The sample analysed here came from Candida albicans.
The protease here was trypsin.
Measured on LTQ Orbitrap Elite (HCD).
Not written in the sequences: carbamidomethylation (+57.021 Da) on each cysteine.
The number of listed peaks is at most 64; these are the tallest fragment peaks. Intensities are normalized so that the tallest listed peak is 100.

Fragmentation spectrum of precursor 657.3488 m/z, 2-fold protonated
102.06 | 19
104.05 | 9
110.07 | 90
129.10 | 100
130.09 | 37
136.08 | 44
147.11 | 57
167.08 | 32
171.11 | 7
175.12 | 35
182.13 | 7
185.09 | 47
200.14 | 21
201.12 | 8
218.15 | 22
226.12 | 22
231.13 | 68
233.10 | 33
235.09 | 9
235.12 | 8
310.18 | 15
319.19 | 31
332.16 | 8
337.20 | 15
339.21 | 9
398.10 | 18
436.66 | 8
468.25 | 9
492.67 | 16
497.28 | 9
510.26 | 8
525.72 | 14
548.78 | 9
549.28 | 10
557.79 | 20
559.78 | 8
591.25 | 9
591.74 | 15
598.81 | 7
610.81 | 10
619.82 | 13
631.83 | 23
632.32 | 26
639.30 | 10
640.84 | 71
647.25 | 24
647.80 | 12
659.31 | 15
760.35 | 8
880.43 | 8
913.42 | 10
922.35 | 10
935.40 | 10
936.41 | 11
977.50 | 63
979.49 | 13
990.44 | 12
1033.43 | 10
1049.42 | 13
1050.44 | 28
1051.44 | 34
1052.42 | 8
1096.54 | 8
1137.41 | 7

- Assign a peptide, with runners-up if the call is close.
  AKHPQLEYEAK
Match probability: 99%
Other contenders: none

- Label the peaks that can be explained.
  {"imm. E": 102.06, "imm. H": 110.07, "y1-H2O": 129.10, "y1-NH3": 130.09, "imm. Y": 136.08, "y1": 147.11, "b2-H2O": 182.13, "b2": 200.14, "y2-NH3": 201.12, "y2": 218.15, "b3-H2O": 319.19, "b3": 337.20, "internal PQL": 339.21, "internal PQLE": 468.25, "y4": 510.26, "b9^2": 548.78, "b9^2 isotope": 549.28, "y9^2": 557.79, "y5": 639.30, "internal PQLEYE": 760.35, "y7": 880.43, "y8": 977.50, "b9": 1096.54}

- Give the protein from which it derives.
  non-specific serine/threonine protein kinase (FOB64_001945, A0A8H6F4A5), residues 44 to 54.

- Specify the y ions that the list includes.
  y1, y2, y4, y5, y7, y8 and y9.

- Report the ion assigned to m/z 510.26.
  Peak at m/z 510.26, assigned y4: the last 4 residues (YEAK), charge 1+.